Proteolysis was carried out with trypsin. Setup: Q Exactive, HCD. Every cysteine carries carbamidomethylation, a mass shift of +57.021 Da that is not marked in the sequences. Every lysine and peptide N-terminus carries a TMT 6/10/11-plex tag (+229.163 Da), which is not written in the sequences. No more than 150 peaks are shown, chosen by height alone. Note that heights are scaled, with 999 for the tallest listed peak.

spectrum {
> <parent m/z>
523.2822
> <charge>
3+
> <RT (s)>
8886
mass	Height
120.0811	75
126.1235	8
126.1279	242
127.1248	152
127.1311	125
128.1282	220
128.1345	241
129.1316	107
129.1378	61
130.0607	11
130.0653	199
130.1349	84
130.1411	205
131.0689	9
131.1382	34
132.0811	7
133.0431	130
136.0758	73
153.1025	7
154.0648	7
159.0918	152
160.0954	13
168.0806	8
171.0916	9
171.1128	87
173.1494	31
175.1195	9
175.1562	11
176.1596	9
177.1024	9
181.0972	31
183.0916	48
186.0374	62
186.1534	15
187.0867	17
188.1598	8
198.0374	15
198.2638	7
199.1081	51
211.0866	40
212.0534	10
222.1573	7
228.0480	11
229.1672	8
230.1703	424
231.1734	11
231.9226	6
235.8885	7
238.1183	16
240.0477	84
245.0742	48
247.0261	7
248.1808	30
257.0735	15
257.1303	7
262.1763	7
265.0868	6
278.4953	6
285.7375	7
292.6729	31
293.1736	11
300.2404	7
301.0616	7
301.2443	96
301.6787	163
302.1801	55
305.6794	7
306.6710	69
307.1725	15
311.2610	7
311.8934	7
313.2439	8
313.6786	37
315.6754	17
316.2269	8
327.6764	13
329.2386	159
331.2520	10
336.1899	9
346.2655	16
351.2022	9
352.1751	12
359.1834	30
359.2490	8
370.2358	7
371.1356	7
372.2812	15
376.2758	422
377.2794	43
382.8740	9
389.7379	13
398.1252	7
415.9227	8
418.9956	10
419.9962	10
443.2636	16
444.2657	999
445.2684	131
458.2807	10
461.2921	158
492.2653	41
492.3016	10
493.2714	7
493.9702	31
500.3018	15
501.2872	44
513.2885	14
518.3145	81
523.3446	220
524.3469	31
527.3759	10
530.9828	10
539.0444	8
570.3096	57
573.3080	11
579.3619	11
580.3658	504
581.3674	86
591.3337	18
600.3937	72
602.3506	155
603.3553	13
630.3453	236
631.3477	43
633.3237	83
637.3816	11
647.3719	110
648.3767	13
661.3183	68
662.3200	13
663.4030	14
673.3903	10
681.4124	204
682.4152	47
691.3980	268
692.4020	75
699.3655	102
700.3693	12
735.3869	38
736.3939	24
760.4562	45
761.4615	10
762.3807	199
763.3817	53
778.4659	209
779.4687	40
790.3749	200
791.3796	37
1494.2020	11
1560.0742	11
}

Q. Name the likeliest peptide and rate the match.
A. VDWCPTGFK
Estimated probability: 99%

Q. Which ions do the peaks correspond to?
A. y1 at 376.2758 | y2++ at 262.1763 | y3 at 580.3658 | y4 at 681.4124 | y5 at 778.4659 | y5++ at 389.7379 | b1 at 329.2386 | b2 at 444.2657 | b3 at 630.3453 | b4 at 790.3749 | y1-NH3 at 359.2490 | y4-H2O at 663.4030 | y5-H2O at 760.4562 | a1 at 301.2443 | a3 at 602.3506 | a4 at 762.3807 | internal PT-CO at 171.1128 | internal PT-H2O at 181.0972 | internal PT at 199.1081 | immonium F at 120.0811 | immonium C(cam) at 133.0431 | immonium W at 159.0918 | tag ion at 230.1703 | tag reporter at 126.1235 | tag reporter at 126.1279 | tag reporter at 127.1248 | tag reporter at 127.1311 | tag reporter at 128.1282 | tag reporter at 128.1345 | tag reporter at 129.1316 | tag reporter at 129.1378 | tag reporter at 130.1349 | tag reporter at 130.1411 | tag reporter at 131.1382 | immonium W isotope at 160.0954 | tag ion isotope at 231.1734 | y1 isotope at 377.2794 | b2 isotope at 445.2684 | y3 isotope at 581.3674 | a3 isotope at 603.3553 | b3 isotope at 631.3477 | y4 isotope at 682.4152 | y5-H2O isotope at 761.4615 | a4 isotope at 763.3817 | y5 isotope at 779.4687 | b4 isotope at 791.3796

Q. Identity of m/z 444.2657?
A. It is b2 at m/z 444.2657: the first 2 residues (VD), charge 1+.